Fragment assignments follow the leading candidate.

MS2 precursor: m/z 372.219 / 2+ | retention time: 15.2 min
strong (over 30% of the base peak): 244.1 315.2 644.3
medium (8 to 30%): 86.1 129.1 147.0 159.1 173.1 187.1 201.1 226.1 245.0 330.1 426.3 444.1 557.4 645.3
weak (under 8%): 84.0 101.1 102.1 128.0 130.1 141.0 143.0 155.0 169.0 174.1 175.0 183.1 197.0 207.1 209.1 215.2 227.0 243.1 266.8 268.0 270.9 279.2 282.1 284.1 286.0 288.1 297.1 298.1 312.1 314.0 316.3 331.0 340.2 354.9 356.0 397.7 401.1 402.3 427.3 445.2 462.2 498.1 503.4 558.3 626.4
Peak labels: 147.0 [y1]; 244.1 [y2]; 315.2 [y3]; 444.1 [y4]; 557.4 [y5]; 279.2 [y5++]; 644.3 [y6]; 187.1 [b2]; 129.1 [y1-H2O]; 226.1 [y2-H2O]; 297.1 [y3-H2O]; 426.3 [y4-H2O]; 169.0 [b2-H2O]; 159.1 [a2]; 86.1 [imm. L/I]; 427.3 [y4-H2O 13C]; 445.2 [y4 13C]; 558.3 [y5 13C]; 645.3 [y6 13C]
Peptide: VSIEAPK
Assignment confidence: secure
Other contenders: n/a
Monoisotopic mass: 742.4225 Da; Intensity explained: 73%; Bond coverage: 6 of 6; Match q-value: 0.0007; Protein: Titin (TTN, Q8WZ42); Location: 10632-10638; Observed mass: 742.423 Da

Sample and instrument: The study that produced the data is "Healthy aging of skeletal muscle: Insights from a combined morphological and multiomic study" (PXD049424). The specimen is from Homo sapiens. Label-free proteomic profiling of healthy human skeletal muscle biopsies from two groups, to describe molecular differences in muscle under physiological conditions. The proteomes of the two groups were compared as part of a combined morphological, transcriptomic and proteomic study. Sample details: material: skeletal muscle biopsy; clinical group: healthy (no neuromuscular disorder); extract: whole tissue protein lysate, tryptic digest. The peptides come from proteins digested with trypsin. Measured on Orbitrap Fusion Lumos (HCD). Expect fragment mass errors of up to 0.5 m/z.